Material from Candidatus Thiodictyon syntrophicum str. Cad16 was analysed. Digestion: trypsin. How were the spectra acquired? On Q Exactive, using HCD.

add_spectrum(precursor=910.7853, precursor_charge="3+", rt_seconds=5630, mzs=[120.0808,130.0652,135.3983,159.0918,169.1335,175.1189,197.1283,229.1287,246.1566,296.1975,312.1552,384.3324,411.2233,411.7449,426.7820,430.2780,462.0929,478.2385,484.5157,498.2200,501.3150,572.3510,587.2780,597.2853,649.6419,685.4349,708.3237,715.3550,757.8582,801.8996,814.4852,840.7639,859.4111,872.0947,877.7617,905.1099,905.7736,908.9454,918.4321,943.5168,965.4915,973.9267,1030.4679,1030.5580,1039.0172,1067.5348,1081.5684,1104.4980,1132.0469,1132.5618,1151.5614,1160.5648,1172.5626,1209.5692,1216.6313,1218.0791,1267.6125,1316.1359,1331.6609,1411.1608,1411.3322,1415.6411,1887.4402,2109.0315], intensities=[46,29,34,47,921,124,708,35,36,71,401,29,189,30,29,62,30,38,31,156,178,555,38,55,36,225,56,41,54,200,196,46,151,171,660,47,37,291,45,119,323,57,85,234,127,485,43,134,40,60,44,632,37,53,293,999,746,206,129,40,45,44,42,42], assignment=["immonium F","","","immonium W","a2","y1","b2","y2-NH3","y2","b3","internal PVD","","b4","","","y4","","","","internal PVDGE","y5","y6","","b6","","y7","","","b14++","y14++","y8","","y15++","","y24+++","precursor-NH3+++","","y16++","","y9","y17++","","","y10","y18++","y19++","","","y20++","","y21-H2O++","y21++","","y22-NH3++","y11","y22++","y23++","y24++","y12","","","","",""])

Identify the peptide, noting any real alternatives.
VPVDGEGFLVDRDDWSEEIAAALAR - 99%